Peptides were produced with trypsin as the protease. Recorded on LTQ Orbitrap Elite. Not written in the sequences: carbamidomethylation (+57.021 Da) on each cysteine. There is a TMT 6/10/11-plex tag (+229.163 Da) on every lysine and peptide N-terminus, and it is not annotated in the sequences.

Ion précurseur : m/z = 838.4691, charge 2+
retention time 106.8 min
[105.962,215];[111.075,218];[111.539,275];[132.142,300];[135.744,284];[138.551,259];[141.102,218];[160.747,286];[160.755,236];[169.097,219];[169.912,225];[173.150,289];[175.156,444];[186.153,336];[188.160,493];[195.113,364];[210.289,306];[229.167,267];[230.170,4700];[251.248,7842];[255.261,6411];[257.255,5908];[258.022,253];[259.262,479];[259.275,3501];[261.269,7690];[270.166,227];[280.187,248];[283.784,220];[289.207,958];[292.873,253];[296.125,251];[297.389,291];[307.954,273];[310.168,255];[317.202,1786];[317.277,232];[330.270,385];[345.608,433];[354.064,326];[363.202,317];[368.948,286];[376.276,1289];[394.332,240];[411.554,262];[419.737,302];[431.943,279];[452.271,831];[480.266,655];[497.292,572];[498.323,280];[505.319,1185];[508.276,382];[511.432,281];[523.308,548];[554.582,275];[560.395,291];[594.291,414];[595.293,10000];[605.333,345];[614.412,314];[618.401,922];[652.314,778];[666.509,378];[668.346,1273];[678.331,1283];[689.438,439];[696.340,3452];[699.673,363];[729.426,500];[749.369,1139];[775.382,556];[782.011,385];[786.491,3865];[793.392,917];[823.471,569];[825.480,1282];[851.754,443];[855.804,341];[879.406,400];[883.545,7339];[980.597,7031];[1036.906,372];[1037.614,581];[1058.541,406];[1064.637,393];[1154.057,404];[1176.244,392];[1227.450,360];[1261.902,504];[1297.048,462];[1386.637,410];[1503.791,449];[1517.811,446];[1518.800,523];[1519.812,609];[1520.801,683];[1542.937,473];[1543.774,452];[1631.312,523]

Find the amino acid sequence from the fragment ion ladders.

With m/z 838.4691 and charge 2+, the precursor has a neutral mass of 1674.924 Da.

Series: y; read from: C-terminus; start: water plus a proton (19.018):
y1 376.276: +357.258 = K(+229.16)
y2 505.319: +129.043 = E
y3 618.401: +113.082 = L/I
y4 689.438: +71.037 = A
y5 786.491: +97.053 = P
y6 883.545: +97.054 = P
y7 980.597: +97.052 = P
Delta (MH+ - last y): 695.33 = an open gap

b ions, from the N-terminus, starting at a proton (1.007):
b1 317.202: +316.195 = S with the terminal +229.16
b2 480.266: +163.064 = Y
b3 595.293: +115.027 = D
b4 696.340: +101.047 = T
b5 793.392: +97.052 = P
b? 1058.541: +265.149 = an open gap
Mass difference, last b ion to MH+ minus H2O: 599.38 = an open gap

For the matched peptide, SYDTPPPALEK, the calculated mass is 1674.923 Da. The mass differences alone cannot distinguish L from I.

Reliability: 0.99
Fragment ions:
mz,ion
376.28,y1
505.32,y2
618.40,y3
689.44,y4
786.49,y5
883.55,y6
980.60,y7
317.20,b1
480.27,b2
595.29,b3
696.34,b4
793.39,b5
1058.54,b8
678.33,b4-H2O
775.38,b5-H2O
289.21,a1
452.27,a2
668.35,a4
363.20,internal PPPA
508.28,internal PPALE
605.33,internal PPPALE
230.17,cleaved tag